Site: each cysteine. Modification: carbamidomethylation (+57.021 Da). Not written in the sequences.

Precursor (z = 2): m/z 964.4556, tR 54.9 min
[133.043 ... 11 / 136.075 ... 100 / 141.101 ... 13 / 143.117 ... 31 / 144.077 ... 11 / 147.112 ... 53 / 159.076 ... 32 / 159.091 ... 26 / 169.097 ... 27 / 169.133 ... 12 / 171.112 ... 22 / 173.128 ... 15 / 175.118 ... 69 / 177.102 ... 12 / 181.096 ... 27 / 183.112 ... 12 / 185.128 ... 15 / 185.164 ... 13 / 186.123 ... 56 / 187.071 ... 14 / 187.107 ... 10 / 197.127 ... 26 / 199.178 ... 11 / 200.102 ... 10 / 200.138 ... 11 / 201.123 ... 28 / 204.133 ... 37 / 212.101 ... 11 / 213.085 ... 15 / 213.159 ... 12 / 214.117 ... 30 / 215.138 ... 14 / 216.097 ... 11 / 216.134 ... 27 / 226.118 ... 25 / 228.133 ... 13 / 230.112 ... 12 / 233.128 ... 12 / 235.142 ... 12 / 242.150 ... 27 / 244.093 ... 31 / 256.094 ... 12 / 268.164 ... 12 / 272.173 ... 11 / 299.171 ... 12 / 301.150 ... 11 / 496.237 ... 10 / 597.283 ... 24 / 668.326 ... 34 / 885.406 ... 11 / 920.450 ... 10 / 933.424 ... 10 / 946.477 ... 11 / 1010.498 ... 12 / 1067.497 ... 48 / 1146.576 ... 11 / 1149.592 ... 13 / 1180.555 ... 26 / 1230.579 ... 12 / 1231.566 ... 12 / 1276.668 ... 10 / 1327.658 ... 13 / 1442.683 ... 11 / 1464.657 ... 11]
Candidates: {"NVSGQDFLGNDIATYEGK": 0.99}
Elemental formula: C83H126N22O31
Error: +0.4 ppm
Matched intensity: 34%
Observed mass: 1926.897 Da
Order not shown by the fragments: N1-V2, G4-Q5, F7-L8, G9-I12, Y15-E16
Assignments:
ion	m/z
imm(Y)	136.08
y1	147.11
a2	186.12
y2-NH3	187.11
y2	204.13
b2	214.12
b3	301.15
y4	496.24
y5	597.28
y6	668.33
y10	1067.50
y12	1327.66
y13	1442.68

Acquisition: The origin of the sample is Phaeodactylum tricornutum. Experimental condition: material: cells. Proteolytic enzyme: trypsin. Instrument for these spectra: Q Exactive Plus.